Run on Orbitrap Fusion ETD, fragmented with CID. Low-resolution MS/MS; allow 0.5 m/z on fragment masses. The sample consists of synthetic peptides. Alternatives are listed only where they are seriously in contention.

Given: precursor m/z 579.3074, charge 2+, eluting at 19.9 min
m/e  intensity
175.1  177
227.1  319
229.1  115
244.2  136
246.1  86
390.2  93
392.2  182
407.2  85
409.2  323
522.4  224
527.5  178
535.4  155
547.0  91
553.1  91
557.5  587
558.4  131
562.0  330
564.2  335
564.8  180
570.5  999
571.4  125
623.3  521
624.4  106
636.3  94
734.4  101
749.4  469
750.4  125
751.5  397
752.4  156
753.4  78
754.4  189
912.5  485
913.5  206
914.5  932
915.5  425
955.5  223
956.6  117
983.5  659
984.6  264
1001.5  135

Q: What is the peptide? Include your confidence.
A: SRYQTLYAR
Probability: 99%

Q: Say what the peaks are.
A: 175.1: y1, 227.1: b2-17, 229.1: y2-17, 244.2: b2, 246.1: y2, 390.2: b3-17, 392.2: y3-17, 407.2: b3, 409.2: y3, 522.4: y4, 535.4: b4, 570.5: precursor-18^2, 623.3: y5, 624.4: y5 iso1, 636.3: b5, 734.4: y6-17, 749.4: b6, 750.4: b6 iso1, 751.5: y6, 752.4: y6 iso1, 912.5: b7, 913.5: b7 iso1, 914.5: y7, 915.5: y7 iso1, 955.5: a8, 983.5: b8, 984.6: b8 iso1

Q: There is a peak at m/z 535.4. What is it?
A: m/z 535.4 is labelled b4, which refers to the first 4 residues (SRYQ), charge 1+.

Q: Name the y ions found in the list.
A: y1, y2, y3, y4, y5, y6 and y7.